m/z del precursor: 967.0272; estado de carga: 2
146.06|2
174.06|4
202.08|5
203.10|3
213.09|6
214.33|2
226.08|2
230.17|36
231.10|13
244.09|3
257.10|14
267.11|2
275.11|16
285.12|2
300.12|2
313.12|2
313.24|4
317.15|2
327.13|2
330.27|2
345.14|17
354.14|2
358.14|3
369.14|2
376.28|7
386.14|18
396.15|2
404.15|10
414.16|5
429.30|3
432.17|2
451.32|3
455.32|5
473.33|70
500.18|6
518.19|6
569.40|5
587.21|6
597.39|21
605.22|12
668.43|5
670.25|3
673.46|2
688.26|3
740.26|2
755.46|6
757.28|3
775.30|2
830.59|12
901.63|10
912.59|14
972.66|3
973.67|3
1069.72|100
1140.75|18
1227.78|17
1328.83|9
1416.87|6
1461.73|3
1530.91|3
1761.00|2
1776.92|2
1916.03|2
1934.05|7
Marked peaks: [(376.28, "y1 +K[TMT6plex]"), (473.33, "y2 +P"), (830.59, "y3 +K[TMT6plex]"), (901.63, "y4 +A"), (972.66, "y5 +A"), (1069.72, "y6 +P"), (1140.75, "y7 +A"), (1227.78, "y8 +S"), (1328.83, "y9 +T"), (174.06, "b1 +[Acetyl]-M"), (275.11, "b2 +T"), (404.15, "b3 +E"), (518.19, "b4 +N"), (605.22, "b5 +S"), (455.32, "y2-H2O"), (257.10, "b2-H2O"), (386.14, "b3-H2O"), (500.18, "b4-H2O"), (587.21, "b5-H2O"), (688.26, "b6-H2O"), (775.30, "b7-H2O"), (146.06, "a1"), (202.08, "int. NS"), (203.10, "int. TE-CO"), (213.09, "int. TE-H2O"), (226.08, "int. EN-H2O"), (231.10, "int. TE"), (244.09, "int. EN"), (327.13, "int. TEN-H2O"), (345.14, "int. TEN"), (429.30, "int. AK[TMT6plex]"), (432.17, "int. TENS"), (597.39, "int. PAAK[TMT6plex]"), (230.17, "tag ion"), (973.67, "y5 iso1")]
Rank 1: [Acetyl]-MTENSTSAPAAK[TMT6plex]PK[TMT6plex] - very high
PTMs: acetylation on the N-terminus, a TMT 6/10/11-plex tag on K12 and a TMT 6/10/11-plex tag on K14; Theoretical neutral mass: 1932.0392 Da; Error: +0.3 ppm; Explained intensity: 82%; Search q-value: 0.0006; Source protein: Histone H1.0 (H1-0, P07305); Protein positions: 1-14; Species: Homo sapiens

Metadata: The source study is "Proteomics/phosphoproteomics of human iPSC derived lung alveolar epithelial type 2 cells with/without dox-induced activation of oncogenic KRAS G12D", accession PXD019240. Biological source: Homo sapiens. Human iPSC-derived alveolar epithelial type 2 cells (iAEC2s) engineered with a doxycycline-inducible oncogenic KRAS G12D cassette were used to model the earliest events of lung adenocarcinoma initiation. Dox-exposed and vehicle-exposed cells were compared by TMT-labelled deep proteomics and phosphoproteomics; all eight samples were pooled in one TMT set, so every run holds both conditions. Sample conditions: strain: iPSC line with NKX2-1 GFP and SFTPC tdTomato reporters; material: iPSC-derived alveolar epithelial type 2 cells; genotype: doxycycline-inducible KRAS G12D in AAVS1; extract: whole proteome; tmt mix: doxycycline vs vehicle. The protease here was trypsin. Acquisition was done on Q Exactive HF-X. Fragments with a clear isotope pattern were recalculated as singly charged ions.